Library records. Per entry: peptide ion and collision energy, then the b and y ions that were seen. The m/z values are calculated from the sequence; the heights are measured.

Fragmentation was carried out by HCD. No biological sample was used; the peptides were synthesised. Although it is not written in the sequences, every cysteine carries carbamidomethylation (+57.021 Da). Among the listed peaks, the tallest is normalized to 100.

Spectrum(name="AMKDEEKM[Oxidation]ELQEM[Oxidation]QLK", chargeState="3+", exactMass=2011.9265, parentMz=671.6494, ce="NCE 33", peaks={792.392: (100, "y6"), 841.884: (95, "y13++"), 905.932: (82, "y14++"), 664.333: (72, "y5"), 147.113: (69, "y1"), 905.476: (48, "y7"), 832.387: (46, "b7"), 203.085: (43, "b2"), 260.197: (41, "y2"), 535.291: (38, "y4"), 704.292: (38, "b6"), 446.207: (34, "b4"), 1034.519: (34, "y8"), 554.736: (31, "b9++"), 575.249: (26, "b5"), 388.255: (23, "y3"), 611.278: (21, "b10++"), 784.371: (21, "y12++"), 655.328: (16, "y10++"), 719.849: (16, "y11++"), 813.346: (13, "b13++"), 1181.554: (13, "y9"), 877.376: (11, "b14++"), 453.242: (10, "y7++"), 675.307: (10, "b11++"), 739.829: (10, "b12++"), 331.180: (8, "b3"), 490.215: (8, "b8++"), 396.700: (7, "y6++"), 1108.465: (7, "b9"), 1221.549: (7, "b10"), 416.697: (3, "b7++"), 1438.692: (3, "y11")})

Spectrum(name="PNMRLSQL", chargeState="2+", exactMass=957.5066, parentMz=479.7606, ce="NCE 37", peaks={861.461: (100, "y7"), 132.102: (46, "y1"), 747.418: (35, "y6"), 212.103: (26, "b2"), 699.361: (22, "b6"), 827.419: (22, "b7"), 499.245: (17, "b4"), 250.126: (5, "b4++"), 616.378: (5, "y5"), 350.184: (4, "b6++"), 414.213: (4, "b7++"), 612.329: (4, "b5"), 260.160: (3, "y2"), 343.143: (3, "b3")})

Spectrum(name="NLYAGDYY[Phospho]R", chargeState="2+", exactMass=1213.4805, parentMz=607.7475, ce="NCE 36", peaks={824.297: (100, "y6"), 987.361: (89, "y7"), 753.260: (75, "y5"), 581.212: (69, "y3"), 228.134: (37, "b2"), 391.198: (31, "b3"), 175.119: (27, "y1"), 696.239: (13, "y4"), 418.149: (8, "y2")})

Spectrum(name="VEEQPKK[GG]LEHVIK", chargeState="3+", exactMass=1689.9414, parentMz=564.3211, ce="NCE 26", peaks={731.922: (100, "y11++"), 796.444: (71, "y12++"), 603.372: (41, "y9++"), 229.118: (30, "b2"), 667.401: (9, "y10++"), 772.925: (9, "b12++"), 147.113: (5, "y1"), 358.161: (5, "b3"), 716.383: (5, "b11++"), 260.197: (4, "y2"), 486.219: (3, "b4"), 496.324: (3, "y4"), 666.849: (3, "b10++"), 738.451: (3, "y6"), 625.367: (2, "y5"), 1205.736: (2, "y9"), 477.256: (1, "b7++"), 490.798: (1, "y7++")})

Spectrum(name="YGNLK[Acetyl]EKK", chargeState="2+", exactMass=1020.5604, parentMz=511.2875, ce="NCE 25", peaks={429.756: (100, "y7++"), 275.208: (73, "y2"), 401.245: (63, "y6++"), 858.504: (57, "y7"), 574.356: (56, "y4"), 747.367: (54, "b6"), 147.113: (41, "y1"), 801.483: (41, "y6"), 221.092: (39, "b2"), 335.135: (37, "b3"), 687.440: (37, "y5"), 875.462: (24, "b7"), 404.250: (19, "y3"), 618.325: (19, "b5"), 448.219: (10, "b4"), 438.235: (2, "b7++")})

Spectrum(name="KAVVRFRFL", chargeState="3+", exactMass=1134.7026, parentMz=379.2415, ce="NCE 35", peaks={504.311: (100, "y8++"), 468.793: (18, "y7++"), 279.170: (5, "y2"), 419.258: (5, "y6++"), 582.340: (5, "y4"), 132.102: (4, "y1"), 435.271: (2, "y3"), 351.227: (1, "b6++"), 369.724: (1, "y5++")})